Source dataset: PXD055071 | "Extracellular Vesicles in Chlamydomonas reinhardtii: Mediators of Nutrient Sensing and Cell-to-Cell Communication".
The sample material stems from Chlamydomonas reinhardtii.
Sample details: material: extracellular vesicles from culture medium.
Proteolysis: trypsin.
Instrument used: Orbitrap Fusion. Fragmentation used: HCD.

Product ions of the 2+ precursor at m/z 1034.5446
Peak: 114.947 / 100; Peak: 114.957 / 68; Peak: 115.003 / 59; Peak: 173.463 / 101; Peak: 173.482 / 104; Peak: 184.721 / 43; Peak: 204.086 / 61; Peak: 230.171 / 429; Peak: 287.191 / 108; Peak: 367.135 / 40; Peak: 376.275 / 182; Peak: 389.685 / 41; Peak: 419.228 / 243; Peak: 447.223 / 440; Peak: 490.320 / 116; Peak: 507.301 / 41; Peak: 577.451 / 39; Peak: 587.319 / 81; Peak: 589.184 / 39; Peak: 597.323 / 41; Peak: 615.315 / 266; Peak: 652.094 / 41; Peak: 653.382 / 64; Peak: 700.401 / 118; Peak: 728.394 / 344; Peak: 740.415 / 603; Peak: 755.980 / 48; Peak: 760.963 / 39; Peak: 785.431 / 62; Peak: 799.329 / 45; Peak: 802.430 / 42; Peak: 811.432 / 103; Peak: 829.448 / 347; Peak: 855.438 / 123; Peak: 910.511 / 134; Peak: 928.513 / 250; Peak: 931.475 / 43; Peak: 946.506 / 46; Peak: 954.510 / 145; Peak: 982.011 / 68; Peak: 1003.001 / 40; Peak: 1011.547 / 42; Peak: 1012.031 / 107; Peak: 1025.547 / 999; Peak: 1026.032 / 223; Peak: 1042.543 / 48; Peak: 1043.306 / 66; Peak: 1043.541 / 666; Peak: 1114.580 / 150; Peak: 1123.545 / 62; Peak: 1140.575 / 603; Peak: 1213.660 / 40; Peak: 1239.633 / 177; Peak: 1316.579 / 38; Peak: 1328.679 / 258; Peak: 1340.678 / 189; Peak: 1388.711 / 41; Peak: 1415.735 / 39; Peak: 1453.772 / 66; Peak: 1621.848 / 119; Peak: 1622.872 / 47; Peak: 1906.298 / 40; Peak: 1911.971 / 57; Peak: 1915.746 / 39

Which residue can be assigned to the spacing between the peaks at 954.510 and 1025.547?
Between the peaks lies a gap of 71.037, matching alanine (A), for which the residue mass is 71.037.

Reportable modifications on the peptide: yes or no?
Yes, list a TMT 6/10/11-plex tag on the N-terminus, carbamidomethylation on C2, deamidation on N8 and a TMT 6/10/11-plex tag on K15.

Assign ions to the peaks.
1025.547 y7, 1043.541 b8, 740.415 y4, 1140.575 y8, 447.223 b2, 230.171 intact tag, 829.448 b6, 728.394 b5, 615.315 b4, 1328.679 b11, 928.513 b7, 419.228 a2, 1026.032 precursor-NH3 2+, 1340.678 y10, 376.275 y1, 1239.633 y9, 1114.580 b9, 954.510 y6, 910.511 b7-H2O, 855.438 y5, 1621.848 y13, 700.401 a5, 490.320 y2, 287.191 b1, 811.432 y13 2+, 587.319 a4, 1453.772 y11, 653.382 y3, 1123.545 y8-NH3, 802.430 y13-H2O 2+, 597.323 internal PALTVN[+0.9840], 1213.660 b10

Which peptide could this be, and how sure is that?
[+229.1629]-GC[+57.0215]PALTVN[+0.9840]AVDSYNK[+229.1629], 99%

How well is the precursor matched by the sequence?
The calculated m/z is 1034.5429, so the error is +1.6 ppm.

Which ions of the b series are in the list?
b1, b2, b4, b5, b6, b7, b8, b9, b10 and b11.

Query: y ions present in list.
y1, y2, y3, y4, y5, y6, y7, y8, y9, y10, y11 and y13.